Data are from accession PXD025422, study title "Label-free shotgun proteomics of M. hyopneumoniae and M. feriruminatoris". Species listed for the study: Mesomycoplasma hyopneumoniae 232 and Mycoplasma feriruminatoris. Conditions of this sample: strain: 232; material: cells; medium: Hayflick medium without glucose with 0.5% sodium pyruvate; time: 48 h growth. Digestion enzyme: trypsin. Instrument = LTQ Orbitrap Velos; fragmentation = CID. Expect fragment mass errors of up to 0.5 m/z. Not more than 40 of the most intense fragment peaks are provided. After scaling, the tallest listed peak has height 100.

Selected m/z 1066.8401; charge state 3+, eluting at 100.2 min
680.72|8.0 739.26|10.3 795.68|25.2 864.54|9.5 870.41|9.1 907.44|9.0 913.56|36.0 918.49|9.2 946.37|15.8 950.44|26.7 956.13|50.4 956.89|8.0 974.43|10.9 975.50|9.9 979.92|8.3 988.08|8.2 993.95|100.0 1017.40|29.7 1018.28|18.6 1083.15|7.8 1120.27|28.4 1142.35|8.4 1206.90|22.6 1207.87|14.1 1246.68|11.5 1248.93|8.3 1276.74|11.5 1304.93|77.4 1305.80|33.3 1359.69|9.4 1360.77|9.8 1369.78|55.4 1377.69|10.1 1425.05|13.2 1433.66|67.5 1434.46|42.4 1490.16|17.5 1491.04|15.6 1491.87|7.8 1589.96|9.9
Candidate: LPVSYIFSHDSLMVGEDGPTHEPVEQLAM
Probability: 0.65
Runners-up: other, probability 0.35
Measured neutral mass: 3197.498 Da
Matched peaks: 680.72: b12++, 795.68: b14++, 870.41: b24+++, 907.44: b8+ or b25-H2O+++, 913.56: b25+++, 946.37: b17++, 956.13: b26+++, 974.43: b18++, 993.95: b27+++, 1017.40: b28+++, 1142.35: b21++, 1206.90: b22++, 1246.68: b11+, 1304.93: b24++, 1359.69: b12+, 1433.66: b26++, 1490.16: b27++, 1589.96: b14+